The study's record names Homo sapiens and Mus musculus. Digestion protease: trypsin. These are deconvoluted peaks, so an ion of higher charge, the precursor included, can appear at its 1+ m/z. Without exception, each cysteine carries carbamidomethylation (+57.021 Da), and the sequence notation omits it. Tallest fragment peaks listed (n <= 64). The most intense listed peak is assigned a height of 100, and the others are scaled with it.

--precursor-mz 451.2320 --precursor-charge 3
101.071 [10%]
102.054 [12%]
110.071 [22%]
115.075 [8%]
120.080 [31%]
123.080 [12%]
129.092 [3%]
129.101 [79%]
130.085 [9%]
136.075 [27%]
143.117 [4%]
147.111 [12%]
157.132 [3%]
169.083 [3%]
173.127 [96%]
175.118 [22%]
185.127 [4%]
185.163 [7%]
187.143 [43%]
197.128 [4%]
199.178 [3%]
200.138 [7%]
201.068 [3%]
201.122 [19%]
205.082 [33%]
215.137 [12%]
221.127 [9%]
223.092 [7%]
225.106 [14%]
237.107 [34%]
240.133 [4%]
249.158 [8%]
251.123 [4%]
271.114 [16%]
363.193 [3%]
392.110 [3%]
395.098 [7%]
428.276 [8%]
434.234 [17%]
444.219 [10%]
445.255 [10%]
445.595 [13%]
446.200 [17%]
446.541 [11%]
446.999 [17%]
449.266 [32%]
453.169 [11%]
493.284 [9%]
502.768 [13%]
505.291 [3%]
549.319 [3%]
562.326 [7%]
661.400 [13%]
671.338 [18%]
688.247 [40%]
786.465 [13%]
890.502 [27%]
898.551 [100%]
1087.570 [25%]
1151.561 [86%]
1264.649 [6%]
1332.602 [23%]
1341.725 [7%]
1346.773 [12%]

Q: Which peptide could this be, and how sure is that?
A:
1. SLM[+15.9949]DEVVKATSR (confidence 90%)

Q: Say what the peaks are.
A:
173.13: a2
1151.56: y10
1087.57: y10-64
175.12: y1
201.12: b2
434.23: y4
502.77: y9(2+)
661.40: y6
102.05: imm(E)
445.26: y8(2+)
562.33: y5
1264.65: y11
363.19: y3
392.11: internal M[+15.9949]DE

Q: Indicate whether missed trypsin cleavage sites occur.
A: 1 missed, following K8.

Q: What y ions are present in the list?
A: y1, y3, y4, y5, y6, y8, y9, y10 and y11.

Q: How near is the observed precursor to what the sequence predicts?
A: Referenced to the computed m/z of 451.2344, the error is -5.3 ppm.

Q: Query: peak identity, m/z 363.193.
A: mz=363.193; ion=y3; description=the last 3 residues (TSR), charge 1+